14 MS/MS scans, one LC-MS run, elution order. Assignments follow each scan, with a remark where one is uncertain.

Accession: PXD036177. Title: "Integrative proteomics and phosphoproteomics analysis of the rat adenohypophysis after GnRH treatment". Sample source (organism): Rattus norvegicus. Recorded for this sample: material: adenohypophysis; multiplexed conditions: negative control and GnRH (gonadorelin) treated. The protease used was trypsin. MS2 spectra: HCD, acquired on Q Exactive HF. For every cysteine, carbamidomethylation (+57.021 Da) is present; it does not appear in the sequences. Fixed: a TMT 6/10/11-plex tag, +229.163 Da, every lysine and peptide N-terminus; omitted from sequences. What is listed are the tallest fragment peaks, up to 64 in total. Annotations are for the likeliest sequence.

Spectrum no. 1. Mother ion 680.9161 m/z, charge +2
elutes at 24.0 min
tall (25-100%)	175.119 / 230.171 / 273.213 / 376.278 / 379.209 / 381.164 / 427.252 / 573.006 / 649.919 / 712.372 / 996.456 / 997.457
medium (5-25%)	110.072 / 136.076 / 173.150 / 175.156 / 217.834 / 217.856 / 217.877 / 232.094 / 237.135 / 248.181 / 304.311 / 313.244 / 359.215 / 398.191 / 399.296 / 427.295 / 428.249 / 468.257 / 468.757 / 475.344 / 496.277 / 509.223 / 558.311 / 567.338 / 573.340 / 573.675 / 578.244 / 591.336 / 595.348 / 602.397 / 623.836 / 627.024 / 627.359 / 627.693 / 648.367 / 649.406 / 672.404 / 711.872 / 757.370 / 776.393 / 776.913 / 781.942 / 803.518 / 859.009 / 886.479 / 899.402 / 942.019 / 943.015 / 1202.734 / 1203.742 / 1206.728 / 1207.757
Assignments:
230.171 cleaved tag
359.215 b1
376.278 y1
475.344 y2
558.311 b3
672.404 p-NH3²⁺
803.518 y5
886.479 b6
Best match: EAQSQLVK (prob. 90%)

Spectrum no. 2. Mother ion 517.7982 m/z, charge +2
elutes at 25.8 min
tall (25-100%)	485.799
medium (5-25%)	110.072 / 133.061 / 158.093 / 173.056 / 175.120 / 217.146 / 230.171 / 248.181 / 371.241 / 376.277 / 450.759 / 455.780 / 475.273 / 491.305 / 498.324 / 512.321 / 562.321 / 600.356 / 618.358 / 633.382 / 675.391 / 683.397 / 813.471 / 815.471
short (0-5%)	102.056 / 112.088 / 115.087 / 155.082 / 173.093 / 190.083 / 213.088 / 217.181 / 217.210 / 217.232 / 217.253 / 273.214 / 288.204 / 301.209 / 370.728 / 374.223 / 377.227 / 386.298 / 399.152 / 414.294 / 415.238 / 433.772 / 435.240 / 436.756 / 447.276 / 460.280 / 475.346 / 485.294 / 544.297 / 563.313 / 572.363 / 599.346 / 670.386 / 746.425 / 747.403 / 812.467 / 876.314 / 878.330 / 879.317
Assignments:
112.088 immonium R-NH3
158.093 y1-NH3
175.120 y1
230.171 cleaved tag
273.214 a1
288.204 y2
301.209 b1
371.241 y3-CH4SO
386.298 a2
414.294 b2
435.240 y3
485.799 p-CH4SO²⁺
572.363 a4
600.356 b4
683.397 b5-CH4SO
Best match: AIADM[Oxidation]LR (prob. 90%)

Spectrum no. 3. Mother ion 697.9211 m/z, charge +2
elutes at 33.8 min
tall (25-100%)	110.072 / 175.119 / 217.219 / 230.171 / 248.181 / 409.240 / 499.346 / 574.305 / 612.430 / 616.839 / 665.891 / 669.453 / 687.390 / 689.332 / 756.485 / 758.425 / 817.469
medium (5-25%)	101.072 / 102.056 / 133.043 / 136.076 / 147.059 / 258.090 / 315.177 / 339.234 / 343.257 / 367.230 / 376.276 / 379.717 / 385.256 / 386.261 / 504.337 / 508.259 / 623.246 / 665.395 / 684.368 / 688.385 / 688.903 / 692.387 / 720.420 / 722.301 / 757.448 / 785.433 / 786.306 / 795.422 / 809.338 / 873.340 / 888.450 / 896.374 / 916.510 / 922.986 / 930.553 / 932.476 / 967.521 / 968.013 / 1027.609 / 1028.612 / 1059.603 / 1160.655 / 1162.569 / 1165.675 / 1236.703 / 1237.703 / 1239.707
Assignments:
102.056 immonium E
110.072 immonium H
175.119 y1
230.171 cleaved tag
339.234 a1
367.230 b1
688.903 p-H2O²⁺
1028.612 y10
Best match: HGLLESAVLAR (prob. 60%); alternatively none of these (prob. 40%)
Likely co-fragmented peptide: VGLIGSCTNSSYEDM[Oxidation]GR, 3+, precursor 697.66. Ions: b2 386.261, b3 499.346, b4 612.430, y5 623.246, b5 669.453, b6 756.485, y6 786.306, y7 873.340, b7 916.510

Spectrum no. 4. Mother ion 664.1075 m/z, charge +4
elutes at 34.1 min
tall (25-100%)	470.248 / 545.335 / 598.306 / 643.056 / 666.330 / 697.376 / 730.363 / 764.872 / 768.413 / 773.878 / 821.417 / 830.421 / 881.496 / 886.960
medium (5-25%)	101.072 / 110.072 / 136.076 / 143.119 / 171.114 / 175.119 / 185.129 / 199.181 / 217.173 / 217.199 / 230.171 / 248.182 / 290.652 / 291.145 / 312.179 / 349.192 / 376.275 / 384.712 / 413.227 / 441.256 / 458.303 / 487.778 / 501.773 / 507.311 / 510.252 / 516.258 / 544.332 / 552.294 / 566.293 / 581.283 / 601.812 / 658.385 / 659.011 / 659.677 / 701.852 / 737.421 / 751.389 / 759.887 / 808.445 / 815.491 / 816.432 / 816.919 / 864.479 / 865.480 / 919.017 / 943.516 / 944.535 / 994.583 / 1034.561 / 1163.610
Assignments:
101.072 immonium Q
110.072 immonium H
143.119 int. AV-CO
171.114 int. AV
175.119 y1
185.129 int. LA
230.171 cleaved tag
290.652 y5-H2O²⁺
291.145 y5-NH3²⁺
312.179 y2
349.192 y6²⁺
384.712 y7²⁺
413.227 y3
441.256 y8²⁺
470.248 y4
501.773 b7²⁺
516.258 b13³⁺
545.335 y10-H2O²⁺
566.293 b8²⁺
581.283 y5-NH3
598.306 y5
601.812 b9²⁺
666.330 b10²⁺
697.376 y6
701.852 b11²⁺
730.363 b12²⁺
737.421 b4
751.389 y7-NH3
764.872 b13-H2O²⁺
768.413 y7
773.878 b13²⁺
808.445 b5
821.417 b14-H2O²⁺
830.421 b14²⁺
864.479 y8-NH3
865.480 b6
881.496 y8
886.960 b15²⁺
943.516 b16²⁺
994.583 y9
Best match: HLQEAGHEAEAGSLLLAVQGTHR (prob. 99%)

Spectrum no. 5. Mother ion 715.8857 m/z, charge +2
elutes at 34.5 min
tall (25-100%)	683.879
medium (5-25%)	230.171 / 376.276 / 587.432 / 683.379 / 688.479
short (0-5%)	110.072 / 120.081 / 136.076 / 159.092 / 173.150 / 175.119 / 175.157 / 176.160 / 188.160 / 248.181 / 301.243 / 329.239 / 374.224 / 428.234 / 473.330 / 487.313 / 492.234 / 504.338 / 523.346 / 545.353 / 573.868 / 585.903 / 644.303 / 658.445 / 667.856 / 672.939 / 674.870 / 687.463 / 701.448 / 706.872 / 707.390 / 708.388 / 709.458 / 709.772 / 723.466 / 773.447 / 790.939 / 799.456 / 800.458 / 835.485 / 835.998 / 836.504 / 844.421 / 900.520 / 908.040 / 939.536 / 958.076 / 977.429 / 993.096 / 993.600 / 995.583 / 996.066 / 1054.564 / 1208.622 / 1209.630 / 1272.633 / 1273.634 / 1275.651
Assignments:
120.081 immonium F
230.171 cleaved tag
376.276 y1
428.234 b2-CH4SO
492.234 b2
523.346 y2
723.466 y4
835.485 y5-NH3
939.536 y6
1054.564 y7
Best match: M[Oxidation]DSESLFK (prob. 90%)

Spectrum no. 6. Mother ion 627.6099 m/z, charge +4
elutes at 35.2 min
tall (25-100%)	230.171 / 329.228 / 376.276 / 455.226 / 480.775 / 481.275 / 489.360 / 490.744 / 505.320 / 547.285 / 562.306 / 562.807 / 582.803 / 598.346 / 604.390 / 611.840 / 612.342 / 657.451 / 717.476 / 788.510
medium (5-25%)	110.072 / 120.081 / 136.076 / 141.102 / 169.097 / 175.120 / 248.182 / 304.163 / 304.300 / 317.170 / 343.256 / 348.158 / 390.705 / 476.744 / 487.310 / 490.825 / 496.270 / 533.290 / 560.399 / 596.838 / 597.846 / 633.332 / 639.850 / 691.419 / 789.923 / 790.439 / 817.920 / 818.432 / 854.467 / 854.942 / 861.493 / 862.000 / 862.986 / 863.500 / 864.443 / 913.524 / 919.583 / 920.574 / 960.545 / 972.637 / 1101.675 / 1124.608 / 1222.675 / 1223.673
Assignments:
136.076 immonium Y
230.171 cleaved tag
376.276 y1
489.360 y2
604.390 y3
691.419 y4
790.439 b11-NH3²⁺
Best match: KPNPLANTNTSGYSDLK (prob. 90%)
Likely co-fragmented peptide: EHHFEAIALVEK, 3+, precursor 627.69. Ions: b2 496.270, y2 505.320, b3 633.332, y4 717.476, y5 788.510, y8 1101.675

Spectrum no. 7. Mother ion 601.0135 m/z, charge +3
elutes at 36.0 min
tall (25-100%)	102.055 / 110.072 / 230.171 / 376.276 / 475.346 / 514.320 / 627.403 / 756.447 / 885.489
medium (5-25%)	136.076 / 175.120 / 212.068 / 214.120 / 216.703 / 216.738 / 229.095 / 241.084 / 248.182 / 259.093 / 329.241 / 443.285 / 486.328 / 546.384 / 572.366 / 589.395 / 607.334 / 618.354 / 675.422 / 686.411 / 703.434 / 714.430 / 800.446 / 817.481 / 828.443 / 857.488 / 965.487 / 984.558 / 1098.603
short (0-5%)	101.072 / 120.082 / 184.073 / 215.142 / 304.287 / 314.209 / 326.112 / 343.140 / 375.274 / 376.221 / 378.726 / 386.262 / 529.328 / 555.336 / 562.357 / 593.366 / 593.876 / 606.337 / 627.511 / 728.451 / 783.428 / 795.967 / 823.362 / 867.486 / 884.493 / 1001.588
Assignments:
102.055 immonium E
214.120 int. VN
229.095 int. NN
230.171 cleaved tag
241.084 int. EE-H2O
259.093 int. EE
329.241 b1
376.276 y1
443.285 b2
475.346 y2
486.328 a3
514.320 b3
572.366 y3-NH3
589.395 y3
627.403 b4
686.411 y4-NH3
703.434 y4
728.451 a5
756.447 b5
800.446 y5-NH3
817.481 y5
867.486 b6-H2O
885.489 b6
984.558 b7
1098.603 b8
Best match: VNAIEEVNNNVK (prob. 99%)

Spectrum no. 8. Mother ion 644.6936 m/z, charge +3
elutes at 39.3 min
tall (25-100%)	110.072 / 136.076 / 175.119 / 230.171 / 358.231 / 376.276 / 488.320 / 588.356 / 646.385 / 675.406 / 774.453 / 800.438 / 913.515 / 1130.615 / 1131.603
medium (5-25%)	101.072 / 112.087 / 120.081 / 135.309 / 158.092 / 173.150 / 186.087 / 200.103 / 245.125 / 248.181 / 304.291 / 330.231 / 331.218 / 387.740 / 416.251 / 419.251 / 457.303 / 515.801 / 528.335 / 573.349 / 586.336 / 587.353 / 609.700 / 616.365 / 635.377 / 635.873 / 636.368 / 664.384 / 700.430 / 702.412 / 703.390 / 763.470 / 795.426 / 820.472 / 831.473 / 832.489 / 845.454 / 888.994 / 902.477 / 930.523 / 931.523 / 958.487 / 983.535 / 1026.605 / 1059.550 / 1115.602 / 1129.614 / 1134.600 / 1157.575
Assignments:
101.072 immonium Q
120.081 immonium F
200.103 int. AGA
230.171 cleaved tag
330.231 a2
358.231 b2
376.276 y1
528.335 b4
588.356 y3
675.406 b5
703.390 y4
845.454 y6
902.477 y7
Best match: GAGLFVGQAGAADPDK (prob. 99%)

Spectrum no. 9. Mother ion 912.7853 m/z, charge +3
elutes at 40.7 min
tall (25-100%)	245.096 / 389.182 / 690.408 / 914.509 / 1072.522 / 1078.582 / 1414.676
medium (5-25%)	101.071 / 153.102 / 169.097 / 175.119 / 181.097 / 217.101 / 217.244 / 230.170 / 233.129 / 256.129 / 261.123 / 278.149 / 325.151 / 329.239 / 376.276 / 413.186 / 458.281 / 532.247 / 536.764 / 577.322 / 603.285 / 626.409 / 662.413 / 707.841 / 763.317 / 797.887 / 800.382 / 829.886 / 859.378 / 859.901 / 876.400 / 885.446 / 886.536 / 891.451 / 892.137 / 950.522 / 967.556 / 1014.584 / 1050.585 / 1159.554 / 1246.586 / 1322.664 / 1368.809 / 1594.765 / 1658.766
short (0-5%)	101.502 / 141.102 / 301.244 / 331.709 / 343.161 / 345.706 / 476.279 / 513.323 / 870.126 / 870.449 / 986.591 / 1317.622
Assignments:
101.071 immonium Q
141.102 int. PA-CO
169.097 int. PA
175.119 y1
217.101 int. PM[Oxidation]-CO
230.170 cleaved tag
233.129 int. PY-CO
245.096 int. PM[Oxidation]
256.129 int. PAS
261.123 int. PY
301.244 a1
329.239 b1
343.161 int. PASS
389.182 int. PYQ
413.186 int. PM[Oxidation]PA
476.279 b2
513.323 b3-CH4SO
532.247 y5
536.764 y10²⁺
577.322 b3
603.285 y6
626.409 b4-CH4SO
662.413 a4
690.408 b4
707.841 y14²⁺
763.317 y7
797.887 y16-CH4SO²⁺
829.886 y16²⁺
859.378 y8-NH3
876.400 y8
891.451 p-CH4SO³⁺
950.522 b6
1014.584 b7-CH4SO
1050.585 a7
1072.522 y10
1078.582 b7
1159.554 y11
1246.586 y12
1317.622 y13
1322.664 b9
1414.676 y14
1594.765 y16-CH4SO
1658.766 y16
Best match: VM[Oxidation]TIPYQPM[Oxidation]PASSPVICAGGQDR (prob. 99%)

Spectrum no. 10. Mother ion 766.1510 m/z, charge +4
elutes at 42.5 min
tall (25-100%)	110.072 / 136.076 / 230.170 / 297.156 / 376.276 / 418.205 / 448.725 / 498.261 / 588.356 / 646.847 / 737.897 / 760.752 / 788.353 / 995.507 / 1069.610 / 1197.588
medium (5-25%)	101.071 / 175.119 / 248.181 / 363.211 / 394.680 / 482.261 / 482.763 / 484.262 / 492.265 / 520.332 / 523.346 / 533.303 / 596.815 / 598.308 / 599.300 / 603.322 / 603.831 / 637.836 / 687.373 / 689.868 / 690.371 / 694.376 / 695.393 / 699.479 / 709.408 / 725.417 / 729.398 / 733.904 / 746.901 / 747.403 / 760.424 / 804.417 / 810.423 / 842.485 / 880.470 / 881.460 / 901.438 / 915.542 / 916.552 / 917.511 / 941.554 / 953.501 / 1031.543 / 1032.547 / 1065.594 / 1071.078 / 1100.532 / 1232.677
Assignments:
101.071 immonium Q
110.072 immonium H
175.119 y1
230.170 cleaved tag
297.156 int. PAQ
394.680 y8²⁺
418.205 y4
448.725 b6²⁺
498.261 b7²⁺
599.300 y12²⁺
603.322 b9²⁺
637.836 b10-H2O²⁺
646.847 b10²⁺
687.373 b11-H2O²⁺
737.897 b12-H2O²⁺
746.901 b12²⁺
747.403 b12²⁺ M+1
788.353 y8
901.438 y9
995.507 b7
1100.532 y11
1197.588 y12
Best match: GEHTQNVPLSVTLATSPAQLPSADGADR (prob. 90%)

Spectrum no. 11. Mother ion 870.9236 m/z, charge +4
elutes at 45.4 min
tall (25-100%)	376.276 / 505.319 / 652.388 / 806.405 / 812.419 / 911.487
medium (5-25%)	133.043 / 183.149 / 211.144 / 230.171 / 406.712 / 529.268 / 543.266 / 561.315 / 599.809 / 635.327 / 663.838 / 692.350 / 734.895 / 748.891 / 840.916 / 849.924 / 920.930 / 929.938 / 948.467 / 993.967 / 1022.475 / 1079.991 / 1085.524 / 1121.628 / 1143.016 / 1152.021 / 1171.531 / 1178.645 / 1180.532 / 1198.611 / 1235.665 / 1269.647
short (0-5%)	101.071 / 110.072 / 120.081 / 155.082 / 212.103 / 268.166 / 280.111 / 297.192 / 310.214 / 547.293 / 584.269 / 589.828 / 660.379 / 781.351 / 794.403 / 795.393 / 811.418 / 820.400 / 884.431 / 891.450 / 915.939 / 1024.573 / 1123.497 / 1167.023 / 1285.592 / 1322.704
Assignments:
101.071 immonium Q
110.072 immonium H
120.081 immonium F
133.043 immonium C(cam)
155.082 int. GP
183.149 int. PL-CO
211.144 int. PL
212.103 int. GGP
230.171 cleaved tag
268.166 int. GPL
310.214 int. PLV
376.276 y1
406.712 y4²⁺
505.319 y2
543.266 b8²⁺
547.293 b3
561.315 y7²⁺
589.828 y8²⁺
599.809 b9²⁺
635.327 b10²⁺
652.388 y3
660.379 b4
663.838 b11²⁺
692.350 b12²⁺
748.891 b13²⁺
794.403 y4-H2O
795.393 y4-NH3
806.405 b14²⁺
812.419 y4
840.916 b15-H2O²⁺
849.924 b15²⁺
891.450 b6
911.487 y5
920.930 b16-H2O²⁺
929.938 b16²⁺
948.467 b7
993.967 b17²⁺
1022.475 b18²⁺
1024.573 y6
1079.991 b19²⁺
1085.524 b8
1121.628 y7
1123.497 b20²⁺
1143.016 b21-H2O²⁺
1152.021 b21²⁺
1171.531 b22-H2O²⁺
1178.645 y8
1180.532 b22²⁺
1198.611 b9
1235.665 y9
1269.647 b10
1285.592 b24²⁺
1322.704 y10
Best match: STELCAGHLAGGIDSCQGDSGGPLVCFEK (prob. 99%)

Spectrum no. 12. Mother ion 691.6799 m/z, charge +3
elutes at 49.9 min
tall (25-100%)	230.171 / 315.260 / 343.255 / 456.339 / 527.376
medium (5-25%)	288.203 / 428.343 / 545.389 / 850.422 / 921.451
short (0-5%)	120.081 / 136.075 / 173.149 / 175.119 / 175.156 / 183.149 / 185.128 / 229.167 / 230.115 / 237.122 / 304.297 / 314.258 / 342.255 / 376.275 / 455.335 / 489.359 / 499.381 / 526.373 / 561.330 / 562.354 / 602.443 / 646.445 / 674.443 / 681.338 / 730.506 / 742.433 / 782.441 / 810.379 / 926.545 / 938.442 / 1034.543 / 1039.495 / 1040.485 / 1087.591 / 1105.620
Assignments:
120.081 immonium F
175.119 y1
230.171 cleaved tag
288.203 y2
561.330 b3
681.338 y5
810.379 y6
850.422 b6
921.451 b7
938.442 y7
1034.543 b8
1039.495 y8
Best match: MISSSDAITQEFMDLR (prob. 90%)

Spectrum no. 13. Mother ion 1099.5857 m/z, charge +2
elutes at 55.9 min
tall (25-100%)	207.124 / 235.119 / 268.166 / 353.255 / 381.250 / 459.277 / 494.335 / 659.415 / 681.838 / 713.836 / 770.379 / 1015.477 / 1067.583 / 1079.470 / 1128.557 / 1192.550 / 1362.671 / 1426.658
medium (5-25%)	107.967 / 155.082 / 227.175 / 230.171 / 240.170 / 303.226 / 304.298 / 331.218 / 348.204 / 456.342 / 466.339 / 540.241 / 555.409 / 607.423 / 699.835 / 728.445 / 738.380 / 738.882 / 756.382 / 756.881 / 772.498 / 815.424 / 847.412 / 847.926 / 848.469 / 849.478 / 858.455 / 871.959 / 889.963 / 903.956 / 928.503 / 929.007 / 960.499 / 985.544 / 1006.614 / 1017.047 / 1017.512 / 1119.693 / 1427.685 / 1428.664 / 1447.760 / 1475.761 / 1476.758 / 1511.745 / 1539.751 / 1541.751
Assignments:
230.171 cleaved tag
268.166 int. LPG
303.226 a1
331.218 b1
348.204 int. LPH
381.250 int. LPGL
459.277 b2
494.335 int. PGLLL
659.415 y6
713.836 b10²⁺
770.379 b11²⁺
772.498 y7
847.412 b13²⁺
903.956 b14²⁺
960.499 b15²⁺
1006.614 y9
1015.477 b7-CH4SO
1017.047 b16²⁺
1067.583 p-CH4SO²⁺
1079.470 b7
1119.693 y10
1128.557 b8-CH4SO
1192.550 b8
1362.671 b10-CH4SO
1426.658 b10
1475.761 b11-CH4SO
1476.758 b11-CH4SO M+1
1511.745 a11
1539.751 b11
Best match: TQPM[Oxidation]TCDLPHLPGLLLF (prob. 99%)

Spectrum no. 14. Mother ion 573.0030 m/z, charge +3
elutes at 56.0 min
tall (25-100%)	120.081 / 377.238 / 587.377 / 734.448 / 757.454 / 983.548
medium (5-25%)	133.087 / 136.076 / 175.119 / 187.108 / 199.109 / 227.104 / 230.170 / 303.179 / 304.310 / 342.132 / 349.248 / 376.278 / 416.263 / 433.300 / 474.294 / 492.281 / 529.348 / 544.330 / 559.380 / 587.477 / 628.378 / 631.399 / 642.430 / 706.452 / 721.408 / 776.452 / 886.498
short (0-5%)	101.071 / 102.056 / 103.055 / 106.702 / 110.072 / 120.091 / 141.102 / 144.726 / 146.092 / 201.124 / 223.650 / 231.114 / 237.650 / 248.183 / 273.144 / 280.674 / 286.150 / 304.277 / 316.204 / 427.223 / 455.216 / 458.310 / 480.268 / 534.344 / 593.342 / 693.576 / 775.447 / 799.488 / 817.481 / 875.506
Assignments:
101.071 immonium Q
102.056 immonium E
120.081 immonium F
175.119 y1
199.109 int. PE-CO
227.104 int. PE
230.170 cleaved tag
286.150 y2-NH3
303.179 y2
342.132 int. PED
349.248 a1
377.238 b1
416.263 y3
455.216 int. PEDI
474.294 b2
492.281 y8²⁺
529.348 y4
559.380 a3
587.377 b3
642.430 y5
706.452 a4
734.448 b4
757.454 y6
886.498 y7
983.548 y8
Best match: FPLFPEDILLQR (prob. 99%)